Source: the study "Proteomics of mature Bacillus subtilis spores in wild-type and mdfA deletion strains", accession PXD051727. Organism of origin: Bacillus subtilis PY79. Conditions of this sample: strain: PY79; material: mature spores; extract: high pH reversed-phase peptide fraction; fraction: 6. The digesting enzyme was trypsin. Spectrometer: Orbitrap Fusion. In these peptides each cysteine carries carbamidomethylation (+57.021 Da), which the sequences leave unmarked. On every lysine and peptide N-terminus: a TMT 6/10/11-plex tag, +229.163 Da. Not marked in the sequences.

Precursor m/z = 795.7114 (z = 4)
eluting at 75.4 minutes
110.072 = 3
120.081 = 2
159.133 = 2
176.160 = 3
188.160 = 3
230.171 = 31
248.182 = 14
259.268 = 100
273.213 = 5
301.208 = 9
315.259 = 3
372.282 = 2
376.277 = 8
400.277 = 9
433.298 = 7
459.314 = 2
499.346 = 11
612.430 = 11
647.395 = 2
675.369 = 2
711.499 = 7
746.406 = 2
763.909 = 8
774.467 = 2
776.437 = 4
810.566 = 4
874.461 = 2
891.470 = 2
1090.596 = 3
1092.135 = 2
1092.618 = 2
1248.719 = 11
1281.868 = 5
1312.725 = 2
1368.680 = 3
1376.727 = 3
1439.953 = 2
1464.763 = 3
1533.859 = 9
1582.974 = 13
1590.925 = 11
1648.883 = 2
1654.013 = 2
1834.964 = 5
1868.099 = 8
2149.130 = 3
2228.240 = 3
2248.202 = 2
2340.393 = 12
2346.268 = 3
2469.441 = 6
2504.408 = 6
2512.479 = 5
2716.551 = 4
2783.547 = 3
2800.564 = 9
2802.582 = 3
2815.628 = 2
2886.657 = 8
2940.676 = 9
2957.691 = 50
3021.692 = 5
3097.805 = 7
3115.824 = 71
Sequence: AVVIVVNKWDAVDKDESTM(ox)K
Estimated probability: 0.99
Modifications: oxidation on M19 | Elemental formula: C131[13C]16H243N29[15N]4O41S | Calculated monoisotopic mass: 3178.8083 Da | Precursor mass error: +2.6 ppm | Matched intensity: 36% | Protein match: GTPase Der (der, P50743) | Order not shown by the fragments: N7-K8, W9-D10, V12-D13, K14-D15, S17-M19
What each peak is:
- 230.171: tag ion
- 273.213: a1
- 301.208: b1
- 372.282: a2
- 376.277: y1
- 400.277: b2
- 459.314: y2-CH4SO
- 499.346: b3
- 612.430: b4
- 647.395: y4-CH4SO
- 711.499: b5
- 763.909: y9++
- 776.437: y5-CH4SO
- 810.566: b6
- 891.470: y6-CH4SO
- 1248.719: y7-CH4SO
- 1281.868: b8
- 1312.725: y7
- 1533.859: y10-CH4SO
- 1582.974: b10
- 1648.883: y11-CH4SO
- 1654.013: b11
- 1834.964: y12-CH4SO
- 1868.099: b13
- 2340.393: b15
- 2469.441: b16
- 2504.408: y16-CH4SO
- 2716.551: y18-CH4SO
- 2815.628: y19-CH4SO